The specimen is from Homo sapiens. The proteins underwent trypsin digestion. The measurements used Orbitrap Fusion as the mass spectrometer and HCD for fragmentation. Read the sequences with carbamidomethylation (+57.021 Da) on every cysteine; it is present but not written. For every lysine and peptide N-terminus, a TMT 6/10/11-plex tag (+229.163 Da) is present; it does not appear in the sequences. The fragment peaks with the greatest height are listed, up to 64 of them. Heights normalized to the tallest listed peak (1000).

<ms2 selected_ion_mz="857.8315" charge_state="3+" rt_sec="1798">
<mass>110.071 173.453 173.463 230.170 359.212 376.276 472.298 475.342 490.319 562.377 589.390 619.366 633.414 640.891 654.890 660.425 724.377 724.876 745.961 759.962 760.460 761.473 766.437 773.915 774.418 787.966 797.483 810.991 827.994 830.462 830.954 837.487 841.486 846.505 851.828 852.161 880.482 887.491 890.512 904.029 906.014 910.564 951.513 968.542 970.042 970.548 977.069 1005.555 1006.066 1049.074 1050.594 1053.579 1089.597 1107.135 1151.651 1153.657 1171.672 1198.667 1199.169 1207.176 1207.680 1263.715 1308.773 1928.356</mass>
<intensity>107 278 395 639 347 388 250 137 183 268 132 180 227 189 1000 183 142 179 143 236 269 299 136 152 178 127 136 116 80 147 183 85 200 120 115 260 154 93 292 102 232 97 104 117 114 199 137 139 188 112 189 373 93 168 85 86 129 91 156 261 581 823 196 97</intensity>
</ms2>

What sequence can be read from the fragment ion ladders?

Precursor neutral mass is 2570.473 Da (m/z 857.8315, charge state 3+).

y ladder as read from the C-terminus, with water plus a proton (19.018) as the base:
y1 376.276: +357.258 = K(+229.16)
y2 475.342: +99.066 = V
y3 562.377: +87.035 = S
y4 633.414: +71.037 = A
y5 761.473: +128.059 = Q
y6 890.512: +129.039 = E
y7 1053.579: +163.067 = Y
y9 1263.715: +210.136 = tentatively L/I + P, order unknown
Remainder from the last y ion to MH+: 1307.76 = a stretch of undetermined residues

b series, read from the N-terminus, starting from a proton (1.007):
b1 359.212: +358.205 = E with the terminal +229.16
b2 472.298: +113.086 = L/I
b3 619.366: +147.068 = F
b4 766.437: +147.071 = F
b5 880.482: +114.045 = N
b6 951.513: +71.031 = A
b7 1308.773: +357.260 = K(+229.16)

From these steps alone: ELFFNAK[gap 210.136]YEQASVK. Each L may be isoleucine.

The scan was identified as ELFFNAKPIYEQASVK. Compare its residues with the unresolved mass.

The gap of 210.136 is PI, calculated 210.137.
Total: 2570.472 Da calculated, 2570.473 Da from the precursor.

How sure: 0.99
Ions assigned: 230.170 is whole tag | 359.212 is b1 | 376.276 is y1 | 472.298 is b2 | 475.342 is y2 | 562.377 is y3 | 619.366 is b3 | 633.414 is y4 | 654.890 is b7^2+ | 759.962 is b9^2+ | 760.460 is b9^2+ isotope | 761.473 is y5 | 766.437 is b4 | 810.991 is y10^2+ | 841.486 is b10^2+ | 846.505 is y11^2+ | 851.828 is p-18^3+ | 852.161 is p-17^3+ | 880.482 is b5 | 890.512 is y6 | 906.014 is b11^2+ | 951.513 is b6 | 968.542 is y13-17^2+ | 970.042 is b12^2+ | 970.548 is b12^2+ isotope | 977.069 is y13^2+ | 1005.555 is b13^2+ | 1049.074 is b14^2+ | 1050.594 is y14^2+ | 1053.579 is y7 | 1089.597 is b15-18^2+ | 1107.135 is y15^2+ | 1263.715 is y9 | 1308.773 is b7